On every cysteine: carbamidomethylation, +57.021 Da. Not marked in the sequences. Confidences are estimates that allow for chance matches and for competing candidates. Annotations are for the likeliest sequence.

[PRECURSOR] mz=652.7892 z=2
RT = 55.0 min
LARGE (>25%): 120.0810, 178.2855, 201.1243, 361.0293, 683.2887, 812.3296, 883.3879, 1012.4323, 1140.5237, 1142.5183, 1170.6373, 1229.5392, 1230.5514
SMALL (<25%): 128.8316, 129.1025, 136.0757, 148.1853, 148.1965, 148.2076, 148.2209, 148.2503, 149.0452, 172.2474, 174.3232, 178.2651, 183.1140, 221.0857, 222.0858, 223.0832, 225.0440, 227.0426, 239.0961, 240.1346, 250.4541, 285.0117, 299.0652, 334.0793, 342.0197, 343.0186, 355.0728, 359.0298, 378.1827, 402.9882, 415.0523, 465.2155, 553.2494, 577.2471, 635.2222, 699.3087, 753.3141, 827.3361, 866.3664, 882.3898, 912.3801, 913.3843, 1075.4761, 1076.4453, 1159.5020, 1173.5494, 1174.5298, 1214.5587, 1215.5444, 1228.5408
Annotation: 699.31 is y5; 1076.45 is y8 +FTE; 683.29 is z5; 812.33 is z6 +E; 913.38 is z7 +T; 1159.50 is z9 +VF; 866.37 is b7; 883.39 is c7; 1012.43 is c8 +E; 1140.52 is c9 +K; 912.38 is y7-17; 553.25 is b9-18^2+; 201.12 is a2; 120.08 is imm. F; 136.08 is imm. Y
Suggested sequence: EVFTEMEEKY 0.99
Calculated monoisotopic mass: 1303.5642 Da
Mass error: -0.3 ppm
Intensity explained: 38%
From protein: Splicing factor U2AF 35 kDa subunit (U2AF1, Q01081)
Residues: 84-93
Residues whose order the peaks leave open: M6-E7

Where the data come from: Species: Homo sapiens. Data were acquired on peptides that had not been treated with a protease. Recorded with EThcD fragmentation (instrument: Orbitrap Fusion Lumos).